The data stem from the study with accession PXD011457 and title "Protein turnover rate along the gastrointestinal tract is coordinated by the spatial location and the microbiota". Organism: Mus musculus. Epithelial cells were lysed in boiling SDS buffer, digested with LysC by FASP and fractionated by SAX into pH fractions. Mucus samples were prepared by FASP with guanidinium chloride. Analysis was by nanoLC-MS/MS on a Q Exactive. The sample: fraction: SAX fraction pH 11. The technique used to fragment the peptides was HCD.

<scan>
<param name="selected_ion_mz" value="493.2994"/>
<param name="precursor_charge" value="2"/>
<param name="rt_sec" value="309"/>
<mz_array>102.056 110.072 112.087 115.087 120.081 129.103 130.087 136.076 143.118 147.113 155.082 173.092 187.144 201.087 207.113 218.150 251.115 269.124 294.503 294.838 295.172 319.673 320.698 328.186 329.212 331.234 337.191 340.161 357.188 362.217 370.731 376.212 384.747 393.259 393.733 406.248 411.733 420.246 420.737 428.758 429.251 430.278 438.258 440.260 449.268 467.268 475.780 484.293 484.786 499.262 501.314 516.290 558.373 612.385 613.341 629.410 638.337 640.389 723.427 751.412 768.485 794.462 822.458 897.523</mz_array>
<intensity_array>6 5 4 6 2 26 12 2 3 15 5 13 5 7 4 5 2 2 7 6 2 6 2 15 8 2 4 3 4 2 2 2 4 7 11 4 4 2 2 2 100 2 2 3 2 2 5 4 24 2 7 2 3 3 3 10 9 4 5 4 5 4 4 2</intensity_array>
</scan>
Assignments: {"immonium E": 102.06, "immonium R-NH3": 112.09, "y1-H2O": 129.10, "y1-NH3": 130.09, "y1": 147.11, "a2": 173.09, "b2": 201.09, "y2": 218.15, "b6-NH3^2+": 319.67, "b6^2+": 328.19, "y3": 331.23, "b3-NH3": 340.16, "b3": 357.19, "b7-NH3^2+": 376.21, "y7-NH3^2+": 384.75, "y7^2+": 393.26, "b8-NH3^2+": 411.73, "b8^2+": 420.25, "y8-NH3^2+": 449.27, "prec-H2O^2+": 484.29, "prec-NH3^2+": 484.79, "b5": 499.26, "y5": 558.37, "y6-NH3": 612.39, "y6": 629.41, "b6-NH3": 638.34, "y7-NH3": 768.49, "b8-NH3": 822.46, "y8-NH3": 897.52}
Putative peptide: AERAARLAK
Reliability: very strong
Competing matches: none found
Modifications: none
Theoretical neutral mass: 984.5829 Da
Error: +1.4 ppm
Intensity explained: 47%
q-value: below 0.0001
Source protein: Nuclear migration protein nudC (Nudc, O35685)
Protein's organism: Mus musculus
Neutral mass: 984.584 Da
Order not fixed by the main ion series: A1-E2